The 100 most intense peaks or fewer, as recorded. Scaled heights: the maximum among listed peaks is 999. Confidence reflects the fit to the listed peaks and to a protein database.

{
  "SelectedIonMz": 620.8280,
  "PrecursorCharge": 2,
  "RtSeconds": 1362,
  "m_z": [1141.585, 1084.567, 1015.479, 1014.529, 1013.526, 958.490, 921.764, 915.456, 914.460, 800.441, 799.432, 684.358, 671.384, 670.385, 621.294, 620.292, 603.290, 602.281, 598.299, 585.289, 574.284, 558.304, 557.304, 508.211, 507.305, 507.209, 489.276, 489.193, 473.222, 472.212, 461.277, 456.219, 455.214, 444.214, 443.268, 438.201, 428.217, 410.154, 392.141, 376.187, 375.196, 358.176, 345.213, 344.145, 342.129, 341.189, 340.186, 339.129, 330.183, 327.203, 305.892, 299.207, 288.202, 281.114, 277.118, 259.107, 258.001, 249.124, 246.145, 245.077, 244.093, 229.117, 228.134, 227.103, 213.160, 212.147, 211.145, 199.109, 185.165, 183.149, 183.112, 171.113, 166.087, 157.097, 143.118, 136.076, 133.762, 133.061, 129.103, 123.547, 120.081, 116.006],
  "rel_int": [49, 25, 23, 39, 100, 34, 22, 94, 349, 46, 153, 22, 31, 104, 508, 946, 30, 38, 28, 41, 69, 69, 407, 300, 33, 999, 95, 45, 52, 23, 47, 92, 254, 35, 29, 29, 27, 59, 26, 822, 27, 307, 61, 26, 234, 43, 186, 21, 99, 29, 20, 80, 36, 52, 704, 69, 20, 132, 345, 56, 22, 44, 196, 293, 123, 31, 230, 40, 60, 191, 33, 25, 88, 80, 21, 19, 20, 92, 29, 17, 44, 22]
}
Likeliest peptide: VGAVDELPGDRL
Certainty: probable
Modifications: none
Formula: C53H89N15O19
Theoretical neutral mass: 1239.6459 Da
Matched intensity: 19%
Bond coverage: 8 of 11
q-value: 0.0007
Peaks accounted for:
288.202	y2 +RL
557.304	y5 +PGD
670.385	y6 +L
799.432	y7 +E
914.460	y8 +D
1013.526	y9 +V
1084.567	y10 +A
1141.585	y11 +G
157.097	b2 +VG
228.134	b3 +A
327.203	b4 +V
684.358	b7 +DEL
129.103	a2
299.207	a4
558.304	y5 13C
671.384	y6 13C
800.441	y7 13C
915.456	y8 13C
1014.529	y9 13C

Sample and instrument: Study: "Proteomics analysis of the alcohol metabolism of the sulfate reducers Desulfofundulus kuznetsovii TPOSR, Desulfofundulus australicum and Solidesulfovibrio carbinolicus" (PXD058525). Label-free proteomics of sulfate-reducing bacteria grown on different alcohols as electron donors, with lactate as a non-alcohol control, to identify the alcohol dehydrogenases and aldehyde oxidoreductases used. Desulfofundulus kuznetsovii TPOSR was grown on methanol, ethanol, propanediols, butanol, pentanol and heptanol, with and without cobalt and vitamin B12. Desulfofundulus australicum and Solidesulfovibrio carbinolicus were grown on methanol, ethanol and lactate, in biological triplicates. The peptides come from proteins digested with trypsin. Spectra were recorded on Orbitrap Exploris 480 using HCD fragmentation.